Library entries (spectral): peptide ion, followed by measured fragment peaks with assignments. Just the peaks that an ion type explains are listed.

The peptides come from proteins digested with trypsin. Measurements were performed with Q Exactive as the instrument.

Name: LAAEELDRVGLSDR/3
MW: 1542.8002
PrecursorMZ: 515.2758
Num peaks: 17
102.055 21 imm(E)
112.087 7 imm(R-17)
157.134 59 a2
158.092 13 y1-17
175.119 81 y1
185.129 27 b2
273.118 4 y2-17
330.132 4 internal AEE
547.281 7 y5
571.300 5 y10-18(2+)
580.311 6 y10(2+)
644.826 9 y11(2+)
715.863 50 y13(2+)
785.421 7 y7-17
802.449 32 y7
1030.570 17 y9
1359.691 100 y12
Confidence in the match: almost certain

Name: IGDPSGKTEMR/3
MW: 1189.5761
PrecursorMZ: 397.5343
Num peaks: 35
104.053 2 imm(M)
112.087 2 imm(R-17)
127.051 12 internal SG-18
143.118 7 a2
145.061 5 internal SG
157.098 17 internal PS-28
158.092 4 y1-17
167.082 3 internal PS-18
171.113 3 b2
173.056 4 internal GD
175.119 22 y1
185.093 12 internal PS
186.124 8 internal GK
224.103 2 internal PSG-18
231.098 2 internal TE
242.114 2 internal PSG
273.155 2 internal SGK
286.141 2 b3
289.133 8 y2-17
306.160 27 y2
370.209 4 internal PSGK
374.206 1 internal SGKT
435.202 4 y3
510.743 2 y9(2+)
518.240 2 y4-18
536.252 29 y4
539.255 2 y10(2+)
600.299 2 internal PSGKTE
664.346 9 y5
721.367 44 y6
790.388 6 y7-18
791.377 6 y7-17
808.399 100 y7
887.438 7 y8-18
905.446 65 y8
Confidence in the match: almost certain

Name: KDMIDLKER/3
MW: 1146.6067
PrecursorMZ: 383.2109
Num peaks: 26
102.056 3 imm(E)
104.054 19 imm(M)
158.093 8 y1-17
175.119 73 y1
201.124 6 internal ID-28
216.633 6 y3(2+)
219.081 41 internal DM-28
226.119 13 b2-18
227.103 25 b2-17
229.118 5 internal ID
244.129 13 b2
247.076 18 internal DM
287.136 3 y2-17
304.162 66 y2
330.689 3 y5(2+)
357.158 5 b3-18
358.145 10 b3-17
375.169 10 b3
415.231 35 y3-17
432.258 100 y3
528.316 4 y4-17
545.341 86 y4
586.257 4 b5-17
643.347 4 y5-17
660.369 60 y5
773.452 32 y6
Confidence in the match: almost certain